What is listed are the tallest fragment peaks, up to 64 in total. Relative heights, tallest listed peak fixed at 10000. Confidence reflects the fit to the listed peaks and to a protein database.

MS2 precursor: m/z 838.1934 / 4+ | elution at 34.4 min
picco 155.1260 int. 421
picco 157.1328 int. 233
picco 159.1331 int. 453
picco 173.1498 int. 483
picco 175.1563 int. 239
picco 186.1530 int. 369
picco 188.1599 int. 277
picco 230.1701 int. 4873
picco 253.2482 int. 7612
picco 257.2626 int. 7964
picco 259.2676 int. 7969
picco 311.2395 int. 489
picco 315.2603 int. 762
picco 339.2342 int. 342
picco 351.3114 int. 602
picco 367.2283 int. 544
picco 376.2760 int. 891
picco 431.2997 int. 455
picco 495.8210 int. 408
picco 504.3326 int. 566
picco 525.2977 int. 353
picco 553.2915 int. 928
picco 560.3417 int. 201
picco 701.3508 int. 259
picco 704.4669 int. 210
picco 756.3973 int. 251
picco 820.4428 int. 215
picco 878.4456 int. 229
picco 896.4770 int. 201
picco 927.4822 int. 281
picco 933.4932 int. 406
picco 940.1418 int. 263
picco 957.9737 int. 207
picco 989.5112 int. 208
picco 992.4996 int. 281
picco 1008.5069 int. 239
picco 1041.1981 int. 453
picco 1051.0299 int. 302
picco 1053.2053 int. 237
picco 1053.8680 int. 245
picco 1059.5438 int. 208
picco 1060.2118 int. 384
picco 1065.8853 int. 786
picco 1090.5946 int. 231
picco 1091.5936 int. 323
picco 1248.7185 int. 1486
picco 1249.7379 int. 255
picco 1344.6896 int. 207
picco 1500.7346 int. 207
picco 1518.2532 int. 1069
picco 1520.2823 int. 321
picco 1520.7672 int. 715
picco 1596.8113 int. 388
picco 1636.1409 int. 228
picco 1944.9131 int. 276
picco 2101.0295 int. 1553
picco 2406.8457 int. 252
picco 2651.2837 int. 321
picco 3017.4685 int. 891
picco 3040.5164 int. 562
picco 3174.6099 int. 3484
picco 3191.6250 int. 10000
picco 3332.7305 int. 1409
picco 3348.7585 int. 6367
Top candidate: [TMT6plex]-HGEWRPSYEK[TMT6plex]EEDEEEK[TMT6plex]QK[TMT6plex]
Conf.: 0.85
Modifications: a TMT 6/10/11-plex tag on the N-terminus, a TMT 6/10/11-plex tag on K10, a TMT 6/10/11-plex tag on K17 and a TMT 6/10/11-plex tag on K19 | Elemental formula: C136[13C]16H233N33[15N]4O47 | Theoretical neutral mass: 3348.7398 Da | Error: +1.4 ppm | Share of listed intensity explained: 16% | Precursor neutral mass: 3348.744 Da
Interpreted peaks: intact tag (230.1701), y6 (1248.7185), b3 (553.2915), y1 (376.2760), y2 (504.3326), b1 (367.2283), y3^2 (431.2997), y4^2 (495.8210), a3 (525.2977), a1 (339.2342), b13^3 (701.3508), b5-NH3 (878.4456), y5^2 (560.3417)

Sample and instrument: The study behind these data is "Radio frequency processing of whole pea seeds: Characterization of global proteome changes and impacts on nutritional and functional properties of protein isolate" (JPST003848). The sample is from Lathyrus oleraceus subsp. oleraceus. Experimental condition: material: seed protein isolate. enzyme=trypsin. MS/MS acquired on Q Exactive.